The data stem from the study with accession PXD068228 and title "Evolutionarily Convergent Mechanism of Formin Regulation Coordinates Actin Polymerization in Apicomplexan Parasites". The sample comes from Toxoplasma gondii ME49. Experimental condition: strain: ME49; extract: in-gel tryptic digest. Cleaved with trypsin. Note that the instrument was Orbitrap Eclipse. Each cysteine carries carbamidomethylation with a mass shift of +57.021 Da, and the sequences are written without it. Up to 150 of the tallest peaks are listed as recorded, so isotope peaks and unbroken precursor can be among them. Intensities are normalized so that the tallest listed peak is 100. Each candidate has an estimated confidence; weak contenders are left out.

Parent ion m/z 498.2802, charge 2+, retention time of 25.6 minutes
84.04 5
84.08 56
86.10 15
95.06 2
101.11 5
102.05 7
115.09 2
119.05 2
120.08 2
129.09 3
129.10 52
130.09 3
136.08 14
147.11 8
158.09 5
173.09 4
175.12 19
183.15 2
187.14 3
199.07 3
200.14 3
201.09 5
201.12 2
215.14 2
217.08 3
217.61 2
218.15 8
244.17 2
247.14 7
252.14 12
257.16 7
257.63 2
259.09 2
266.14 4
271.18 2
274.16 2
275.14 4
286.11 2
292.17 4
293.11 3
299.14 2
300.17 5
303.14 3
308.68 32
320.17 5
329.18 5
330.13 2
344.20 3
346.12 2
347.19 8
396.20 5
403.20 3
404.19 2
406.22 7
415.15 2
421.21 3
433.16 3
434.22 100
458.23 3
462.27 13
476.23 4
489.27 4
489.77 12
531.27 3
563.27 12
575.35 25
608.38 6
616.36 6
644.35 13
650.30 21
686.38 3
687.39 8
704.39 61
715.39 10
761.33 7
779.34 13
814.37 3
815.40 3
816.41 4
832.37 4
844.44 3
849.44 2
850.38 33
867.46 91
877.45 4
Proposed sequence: KYELSSLR
Probability: 99%
PTMs: none
Elemental formula: C44H74N12O14
Monoisotopic mass: 994.5447 Da
Explained intensity: 42%
Source protein: Acetyl-coenzyme A synthetase (TGME49_266640, A0A125YT21)
Protein's organism: Toxoplasma gondii
Identified fragments: 867.46 (y7); 704.39 (y6); 84.08 (immonium K-NH3); 575.35 (y5); 175.12 (y1); 86.10 (immonium L/I); 136.08 (immonium Y); 462.27 (y4); 489.77 (precursor-NH3 2+); 102.05 (immonium E); 158.09 (y1-NH3); 84.04 (immonium E-H2O); 101.11 (a1); 275.14 (b2-NH3); 292.17 (b2); 489.27 (precursor-H2O 2+); 421.21 (b3); 686.38 (y6-H2O); 403.20 (b3-H2O); 849.44 (y7-H2O); 274.16 (b2-H2O); 271.18 (y2-NH3); 404.19 (b3-NH3)
Looks chimeric with: YRNPLAESSEEAK (3+), giving 147.11 (y1); 218.15 (y2); 320.17 (b2); 347.19 (y3); 434.22 (b3); 476.23 (y4); 531.27 (b4); 563.27 (y5); 644.35 (b5); 650.30 (y6); 715.39 (b6); 779.34 (y7); 850.38 (y8)